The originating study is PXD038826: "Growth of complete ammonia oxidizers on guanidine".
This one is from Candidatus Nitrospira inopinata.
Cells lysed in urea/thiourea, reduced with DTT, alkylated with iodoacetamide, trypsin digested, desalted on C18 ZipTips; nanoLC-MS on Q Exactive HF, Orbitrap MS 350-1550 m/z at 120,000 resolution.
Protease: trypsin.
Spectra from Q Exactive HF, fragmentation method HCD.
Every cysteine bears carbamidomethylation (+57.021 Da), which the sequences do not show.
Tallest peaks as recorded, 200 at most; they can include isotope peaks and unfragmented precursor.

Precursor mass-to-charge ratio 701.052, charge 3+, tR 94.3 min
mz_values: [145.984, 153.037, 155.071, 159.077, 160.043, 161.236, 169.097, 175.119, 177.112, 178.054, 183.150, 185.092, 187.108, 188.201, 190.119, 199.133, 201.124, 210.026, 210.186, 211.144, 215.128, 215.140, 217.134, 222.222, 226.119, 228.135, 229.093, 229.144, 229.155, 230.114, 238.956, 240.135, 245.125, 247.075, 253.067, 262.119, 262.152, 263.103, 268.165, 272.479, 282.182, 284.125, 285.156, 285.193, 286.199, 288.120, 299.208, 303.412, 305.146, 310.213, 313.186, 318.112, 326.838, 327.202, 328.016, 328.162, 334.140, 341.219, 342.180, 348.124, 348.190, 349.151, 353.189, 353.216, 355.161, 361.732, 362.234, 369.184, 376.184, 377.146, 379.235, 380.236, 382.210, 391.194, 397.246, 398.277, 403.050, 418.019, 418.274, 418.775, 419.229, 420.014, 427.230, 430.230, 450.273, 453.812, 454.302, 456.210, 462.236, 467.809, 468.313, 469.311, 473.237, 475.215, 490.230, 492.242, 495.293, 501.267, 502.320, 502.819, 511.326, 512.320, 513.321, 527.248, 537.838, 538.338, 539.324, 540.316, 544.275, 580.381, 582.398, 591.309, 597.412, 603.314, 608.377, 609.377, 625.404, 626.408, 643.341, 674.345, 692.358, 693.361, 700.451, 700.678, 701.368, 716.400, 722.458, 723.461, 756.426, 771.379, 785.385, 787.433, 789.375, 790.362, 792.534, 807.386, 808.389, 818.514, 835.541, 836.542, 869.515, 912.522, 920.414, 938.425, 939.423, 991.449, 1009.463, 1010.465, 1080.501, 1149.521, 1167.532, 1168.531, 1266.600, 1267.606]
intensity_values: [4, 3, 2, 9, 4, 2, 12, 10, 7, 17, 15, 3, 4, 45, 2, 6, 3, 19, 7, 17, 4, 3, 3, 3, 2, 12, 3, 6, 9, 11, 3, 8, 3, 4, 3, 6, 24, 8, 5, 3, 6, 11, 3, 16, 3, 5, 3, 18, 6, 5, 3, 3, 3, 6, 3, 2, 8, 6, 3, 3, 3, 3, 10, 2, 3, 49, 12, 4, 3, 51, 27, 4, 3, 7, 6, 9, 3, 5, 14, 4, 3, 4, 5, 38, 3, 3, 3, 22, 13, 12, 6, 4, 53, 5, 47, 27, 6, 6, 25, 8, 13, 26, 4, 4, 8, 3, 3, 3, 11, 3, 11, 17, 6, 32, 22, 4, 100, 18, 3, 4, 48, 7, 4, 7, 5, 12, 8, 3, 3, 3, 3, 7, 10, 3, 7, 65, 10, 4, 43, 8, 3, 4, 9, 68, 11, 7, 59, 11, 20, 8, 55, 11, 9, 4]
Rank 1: [Carbamyl]-IKINIPLVSAAMDTVTESR
How sure: 85%
Runners-up: IK[Carbamyl]INIPLVSAAMDTVTESR 5%
Same sequence; the site is what is uncertain.
PTMs: carbamylation on the N-terminus; Formula: C90H157N25O30S; Theoretical neutral mass: 2100.1249 Da; Backbone bonds with an ion: 17 of 18; Observed mass: 2100.134 Da; Residues the ladder does not order: I1-K2
Peak annotations, assuming the first:
159.077: int. SA
169.097: int. VS-H2O
175.119: y1+
183.150: int. IP-CO
187.108: int. VS
201.124: int. TV
211.144: int. IP
228.135: int. IN
230.114: int. SAA
245.125: y2-NH3+
247.075: int. MD
262.152: y2+
268.165: b2-NH3+
285.193: b2+
286.199: b2+ isotope
310.213: int. PLV
318.112: int. AMD
341.219: int. INI
348.124: int. MDT
353.216: b6-NH3++
361.732: b6++
362.234: b6++ isotope
391.194: y3+
397.246: int. PLVS
398.277: b3+
418.274: b7++
418.775: b7++ isotope
467.809: b8++
468.313: b8++ isotope
469.311: int. KINI
475.215: y4-NH3+
492.242: y4+
495.293: b4-NH3+
502.320: b9-H2O++
502.819: b9-H2O++ isotope
511.326: b9++
512.320: b4+
513.321: b4+ isotope
537.838: b10-H2O++
538.338: b10-H2O++ isotope
539.324: int. PLVSAA
591.309: y5+
597.412: a5+
608.377: b5-NH3+
609.377: b5-NH3+ isotope
625.404: b5+
626.408: b5+ isotope
674.345: y6-H2O+
692.358: y6+
693.361: y6+ isotope
722.458: b6+
723.461: b6+ isotope
789.375: y7-H2O+
790.362: y7-NH3+
807.386: y7+
808.389: y7+ isotope
818.514: b7-NH3+
835.541: b7+
836.542: b7+ isotope
920.414: y8-H2O+
938.425: y8+
939.423: y8+ isotope
991.449: y9-H2O+
1009.463: y9+
1010.465: y9+ isotope
1080.501: y10+
1149.521: y11-H2O+
1167.532: y11+
1168.531: y11+ isotope
1266.600: y12+
1267.606: y12+ isotope